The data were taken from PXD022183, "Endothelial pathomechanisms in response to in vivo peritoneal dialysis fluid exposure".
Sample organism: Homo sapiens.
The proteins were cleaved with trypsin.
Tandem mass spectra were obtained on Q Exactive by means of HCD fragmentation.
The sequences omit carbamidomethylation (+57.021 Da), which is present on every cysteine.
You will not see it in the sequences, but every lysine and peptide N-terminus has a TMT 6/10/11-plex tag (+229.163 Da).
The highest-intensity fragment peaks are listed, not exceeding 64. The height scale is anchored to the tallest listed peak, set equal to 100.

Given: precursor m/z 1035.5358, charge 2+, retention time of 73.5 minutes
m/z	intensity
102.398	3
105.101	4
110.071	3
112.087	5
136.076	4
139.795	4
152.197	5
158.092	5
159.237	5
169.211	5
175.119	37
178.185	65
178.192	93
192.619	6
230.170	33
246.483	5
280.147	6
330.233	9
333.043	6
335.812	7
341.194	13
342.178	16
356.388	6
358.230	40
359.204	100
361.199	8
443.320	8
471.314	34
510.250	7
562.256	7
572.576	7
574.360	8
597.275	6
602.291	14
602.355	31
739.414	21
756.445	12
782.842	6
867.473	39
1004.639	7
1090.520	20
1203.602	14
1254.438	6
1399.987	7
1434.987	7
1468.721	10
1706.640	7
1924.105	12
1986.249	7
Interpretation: QLMHQLPIYDQDPSR (very strong, 99%)
Elemental formula: C88[13C]4H145N24[15N]O27S
Calculated monoisotopic mass: 2069.0567 Da
Precursor error: +0.2 ppm
Intensity explained: 60%
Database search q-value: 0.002
From protein: LIM and cysteine-rich domains protein 1 (LMCD1, Q9NZU5)
Organism: Homo sapiens
Measured neutral mass: 2069.057 Da
What each peak is:
immonium H	110.071
immonium R-NH3	112.087
immonium Y	136.076
y1-NH3	158.092
y1	175.119
intact tag	230.170
a1	330.233
y3-H2O	341.194
y3-NH3	342.178
b1	358.230
y3	359.204
a2	443.320
b2	471.314
internal LMHQ	510.250
a3	574.360
y5	602.291
b3	602.355
b4	739.414
b5	867.473
y9	1090.520
y10	1203.602
y12	1468.721